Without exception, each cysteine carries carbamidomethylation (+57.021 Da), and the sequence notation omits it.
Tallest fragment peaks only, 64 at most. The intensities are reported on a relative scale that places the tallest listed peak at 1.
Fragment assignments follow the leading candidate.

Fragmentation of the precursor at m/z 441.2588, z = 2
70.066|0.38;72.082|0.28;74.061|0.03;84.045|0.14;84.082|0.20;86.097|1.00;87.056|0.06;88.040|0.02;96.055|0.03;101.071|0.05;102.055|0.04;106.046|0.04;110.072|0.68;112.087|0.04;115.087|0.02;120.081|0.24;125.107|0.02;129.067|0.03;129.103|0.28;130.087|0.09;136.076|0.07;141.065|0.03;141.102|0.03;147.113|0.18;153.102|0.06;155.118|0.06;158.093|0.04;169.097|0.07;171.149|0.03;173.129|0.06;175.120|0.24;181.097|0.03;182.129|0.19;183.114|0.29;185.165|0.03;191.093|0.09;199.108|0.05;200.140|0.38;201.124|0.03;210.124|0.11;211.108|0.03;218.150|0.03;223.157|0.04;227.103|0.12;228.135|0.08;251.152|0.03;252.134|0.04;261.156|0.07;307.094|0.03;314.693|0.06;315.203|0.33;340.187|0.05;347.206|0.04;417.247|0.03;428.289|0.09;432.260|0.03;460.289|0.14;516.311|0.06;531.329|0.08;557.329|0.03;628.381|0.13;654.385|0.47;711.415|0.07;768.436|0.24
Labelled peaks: 147.113 is y1 | 218.150 is y2 | 315.203 is y3 | 428.289 is y4 | 557.329 is y5 | 654.385 is y6 | 228.135 is b2 | 129.103 is y1-H2O | 130.087 is y1-NH3 | 201.124 is y2-NH3 | 210.124 is b2-H2O | 211.108 is b2-NH3 | 101.071 is a1 | 200.140 is a2 | 141.102 is int. PA-CO | 169.097 is int. PA | 199.108 is int. PE-CO | 227.103 is int. PE | 340.187 is int. PEL | 70.066 is imm. P | 72.082 is imm. V | 84.045 is imm. E-H2O | 84.082 is imm. K-NH3 | 86.097 is imm. L/I | 102.055 is imm. E
Top hit: QVPELPAK
ID confidence: 99%
Modified residues: none | Chemical formula: C40H68N10O12 | Calculated mass: 880.5018 Da | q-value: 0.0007 | Protein match: Thermophilic serine proteinase (SRIMR7_31970, A0ABY3Z8Z8) | Location: 412-419 | Precursor neutral mass: 880.503 Da

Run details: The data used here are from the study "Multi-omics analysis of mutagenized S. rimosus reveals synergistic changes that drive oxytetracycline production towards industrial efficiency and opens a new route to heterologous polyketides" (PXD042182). Species sampled: Streptomyces rimosus subsp. rimosus. Sample details: material: cells. Digest: trypsin. The instrument used was Q Exactive HF. Fragment m/z values are singly charged equivalents where a charge could be assigned, and as recorded otherwise.